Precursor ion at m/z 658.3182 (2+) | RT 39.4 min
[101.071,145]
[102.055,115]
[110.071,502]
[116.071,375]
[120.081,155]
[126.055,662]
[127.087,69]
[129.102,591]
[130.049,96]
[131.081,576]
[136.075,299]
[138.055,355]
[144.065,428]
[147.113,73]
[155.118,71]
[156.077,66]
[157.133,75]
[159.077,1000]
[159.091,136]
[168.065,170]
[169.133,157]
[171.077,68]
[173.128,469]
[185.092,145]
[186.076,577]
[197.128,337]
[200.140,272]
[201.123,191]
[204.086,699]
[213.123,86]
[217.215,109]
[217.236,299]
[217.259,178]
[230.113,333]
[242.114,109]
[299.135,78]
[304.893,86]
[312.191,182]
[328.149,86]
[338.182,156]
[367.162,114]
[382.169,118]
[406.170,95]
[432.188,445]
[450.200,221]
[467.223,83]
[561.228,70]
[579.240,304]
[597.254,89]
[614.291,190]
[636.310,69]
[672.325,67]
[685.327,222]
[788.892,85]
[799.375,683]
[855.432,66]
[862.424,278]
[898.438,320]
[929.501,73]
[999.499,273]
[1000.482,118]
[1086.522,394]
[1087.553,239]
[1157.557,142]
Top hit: SAASTVNAFERY
Confidence: secure, 99%
PTMs: none
Chemical formula: C57H86N16O20
Precursor error: +1.1 ppm
Intensity explained: 34%
Bond coverage: 9 of 11
Protein: Calphotin-like (HERILL_LOCUS5707, A0A7R8UL47)
Measured neutral mass: 1314.622 Da
Stretches of unproven order: S1-A2, R11-Y12
Peaks accounted for: imm. E (102.055); imm. F (120.081); a(2) (131.081); imm. Y (136.075); b(2) (159.077); b(3) (230.113); b(4)-18 (299.135); y(2) (338.182); y(3)-17 (450.200); y(3) (467.223); y(4) (614.291); y(5) (685.327); y(6) (799.375); y(7) (898.438); y(8) (999.499); y(9) (1086.522); y(10) (1157.557)

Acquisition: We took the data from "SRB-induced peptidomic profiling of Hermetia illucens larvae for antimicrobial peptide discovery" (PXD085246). Sample: Hermetia illucens. Conditions of this sample: material: whole larvae; time: fifth-instar larvae, 24 h after challenge; treatment: untreated control; extract: 8 M urea lysate, ultrafiltration filtrate (peptides). No protease was added before measurement. The fragmentation method was HCD, and the measurements were made on Q Exactive HF-X.